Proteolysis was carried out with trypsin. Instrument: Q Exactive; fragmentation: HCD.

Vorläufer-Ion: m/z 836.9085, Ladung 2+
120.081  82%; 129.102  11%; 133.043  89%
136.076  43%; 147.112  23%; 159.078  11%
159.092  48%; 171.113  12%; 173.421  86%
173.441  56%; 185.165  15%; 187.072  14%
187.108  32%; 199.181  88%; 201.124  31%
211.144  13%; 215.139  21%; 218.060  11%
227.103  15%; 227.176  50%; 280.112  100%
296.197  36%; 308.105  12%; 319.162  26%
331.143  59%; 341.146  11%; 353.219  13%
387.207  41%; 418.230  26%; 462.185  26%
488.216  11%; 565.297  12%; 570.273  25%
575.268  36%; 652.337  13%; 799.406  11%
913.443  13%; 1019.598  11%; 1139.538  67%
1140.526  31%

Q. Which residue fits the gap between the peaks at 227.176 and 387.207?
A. A residue mass of 160.031, that of cysteine (C) with carbamidomethylation, matches the observed gap of 160.031.

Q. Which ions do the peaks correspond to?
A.
y1	147.112
y3	319.162
y4	418.230
y5	565.297
y6	652.337
y7	799.406
y8	913.443
y10	1139.538
y10++	570.273
b2	227.176
b3	387.207
y1-H2O	129.102
a2	199.181
int PEN	341.146
int FPEN	488.216
F immonium	120.081
C(cam) immonium	133.043

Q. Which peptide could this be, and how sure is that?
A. LIC(cam)FPENFSFVGDK [secure, 99%]

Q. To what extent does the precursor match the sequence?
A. The computed m/z is 836.9056; the error is therefore +3.4 ppm.

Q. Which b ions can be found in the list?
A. b2 and b3.

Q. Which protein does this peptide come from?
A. Deaminated glutathione amidase, chloroplastic/cytosolic (NLP2, Q94JV5), residues 71 to 84 (other genes whose proteins hold it: 4).